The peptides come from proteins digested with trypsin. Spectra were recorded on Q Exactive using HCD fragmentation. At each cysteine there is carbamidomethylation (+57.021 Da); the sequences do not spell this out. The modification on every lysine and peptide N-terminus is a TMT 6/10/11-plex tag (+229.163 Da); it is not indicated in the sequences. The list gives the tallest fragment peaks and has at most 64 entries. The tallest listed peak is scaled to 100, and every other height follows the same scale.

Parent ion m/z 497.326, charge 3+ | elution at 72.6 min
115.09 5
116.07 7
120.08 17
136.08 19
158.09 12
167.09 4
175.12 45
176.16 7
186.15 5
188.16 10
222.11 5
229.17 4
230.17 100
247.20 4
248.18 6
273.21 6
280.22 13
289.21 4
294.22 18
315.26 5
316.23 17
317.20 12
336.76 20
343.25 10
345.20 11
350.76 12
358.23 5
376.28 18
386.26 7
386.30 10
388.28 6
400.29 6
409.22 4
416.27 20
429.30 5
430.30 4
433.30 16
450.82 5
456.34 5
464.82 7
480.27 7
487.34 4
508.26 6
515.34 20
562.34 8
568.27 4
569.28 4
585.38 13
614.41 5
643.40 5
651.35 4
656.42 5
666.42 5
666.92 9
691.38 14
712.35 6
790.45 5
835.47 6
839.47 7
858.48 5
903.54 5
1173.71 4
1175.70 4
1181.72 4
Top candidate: KLVEEGK (confidence 99%)
Elemental formula: C59[13C]12H123N12[15N]3O18
Explained intensity: 35%
Bond coverage: 6 of 6
Measured neutral mass: 1488.956 Da
Termini: one end was not made by the enzyme
Peak identities:
tag ion 230.17
b1^2 294.22
b2^2 350.76
y1 376.28
b3^2 400.29
y2-NH3 416.27
y2 433.30
b4^2 464.82
y3 562.34
y4 691.38
y5 790.45
y6 903.54